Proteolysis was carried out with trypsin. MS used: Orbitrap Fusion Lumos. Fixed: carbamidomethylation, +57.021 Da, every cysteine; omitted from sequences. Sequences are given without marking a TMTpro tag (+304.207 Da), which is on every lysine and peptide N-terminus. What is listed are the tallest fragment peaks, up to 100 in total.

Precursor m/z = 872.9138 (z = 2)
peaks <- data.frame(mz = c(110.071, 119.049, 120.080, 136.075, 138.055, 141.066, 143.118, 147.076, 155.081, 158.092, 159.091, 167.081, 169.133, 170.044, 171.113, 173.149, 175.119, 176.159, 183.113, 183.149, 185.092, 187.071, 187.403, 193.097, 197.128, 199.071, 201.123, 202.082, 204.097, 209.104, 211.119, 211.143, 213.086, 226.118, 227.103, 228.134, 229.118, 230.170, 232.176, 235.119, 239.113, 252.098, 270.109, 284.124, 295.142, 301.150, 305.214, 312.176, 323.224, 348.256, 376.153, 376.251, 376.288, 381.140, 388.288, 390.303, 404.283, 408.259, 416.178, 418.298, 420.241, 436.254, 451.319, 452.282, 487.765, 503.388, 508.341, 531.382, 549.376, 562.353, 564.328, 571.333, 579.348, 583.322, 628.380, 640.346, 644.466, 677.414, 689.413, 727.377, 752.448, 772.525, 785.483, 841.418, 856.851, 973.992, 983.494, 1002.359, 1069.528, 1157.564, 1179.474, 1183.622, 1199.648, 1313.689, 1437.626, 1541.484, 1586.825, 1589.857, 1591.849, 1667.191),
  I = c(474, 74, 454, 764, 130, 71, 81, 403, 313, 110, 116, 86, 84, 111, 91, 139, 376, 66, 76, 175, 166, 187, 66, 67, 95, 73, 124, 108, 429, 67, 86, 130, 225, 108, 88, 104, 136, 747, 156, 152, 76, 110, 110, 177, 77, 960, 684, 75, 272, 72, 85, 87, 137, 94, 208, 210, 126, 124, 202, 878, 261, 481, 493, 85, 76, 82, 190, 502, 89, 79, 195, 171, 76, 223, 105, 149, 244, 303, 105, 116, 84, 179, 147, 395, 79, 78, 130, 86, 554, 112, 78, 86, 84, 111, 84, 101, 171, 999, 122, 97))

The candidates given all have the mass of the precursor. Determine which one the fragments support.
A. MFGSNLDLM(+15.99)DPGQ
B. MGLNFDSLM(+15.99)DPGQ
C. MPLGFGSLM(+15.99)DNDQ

Candidate A. Looking at matched b and y ions, we get 10 for A, 6 for B and 3 for C.

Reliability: near certain, 99%
Labelled peaks:
147.08	y1
204.10	y2
301.15	y3
416.18	y4
436.25	b1
583.32	b2
640.35	b3
727.38	b4
841.42	b5
1069.53	b7
187.07	y2-NH3
284.12	y3-NH3
408.26	a1
270.11	internal DPG
376.15	internal DLM(+15.99)
120.08	F immonium
305.21	whole tag